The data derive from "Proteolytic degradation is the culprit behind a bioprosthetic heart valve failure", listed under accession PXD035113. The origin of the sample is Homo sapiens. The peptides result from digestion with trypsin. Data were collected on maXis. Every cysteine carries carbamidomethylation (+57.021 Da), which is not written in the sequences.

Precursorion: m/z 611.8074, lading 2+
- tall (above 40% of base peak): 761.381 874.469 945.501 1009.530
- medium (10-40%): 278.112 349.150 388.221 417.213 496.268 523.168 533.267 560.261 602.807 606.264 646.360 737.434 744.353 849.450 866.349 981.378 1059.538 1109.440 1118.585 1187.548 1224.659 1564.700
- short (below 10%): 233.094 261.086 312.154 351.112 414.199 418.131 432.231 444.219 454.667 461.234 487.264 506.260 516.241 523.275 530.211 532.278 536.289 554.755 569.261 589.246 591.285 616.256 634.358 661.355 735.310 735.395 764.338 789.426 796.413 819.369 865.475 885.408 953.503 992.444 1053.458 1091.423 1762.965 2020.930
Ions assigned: {"761.381": "y7", "874.469": "y8", "945.501": "y9", "278.112": "b2", "602.807": "parent-H2O 2+", "533.267": "y5", "646.360": "y6", "349.150": "b3", "1059.538": "y10", "744.353": "y7-NH3", "261.086": "b2-NH3", "444.219": "b4-H2O", "414.199": "int. NALD", "516.241": "y5-NH3"}
Best hit: YNALDLTNNGK
How sure: high
Close rivals: nothing close
Molecular formula: C52H83N15O19; Calculated mass: 1221.5990 Da; Precursor mass error: +1.0 ppm; Intensity explained: 39%; Neutral mass: 1221.600 Da; Residues whose order the peaks leave open: T7-K11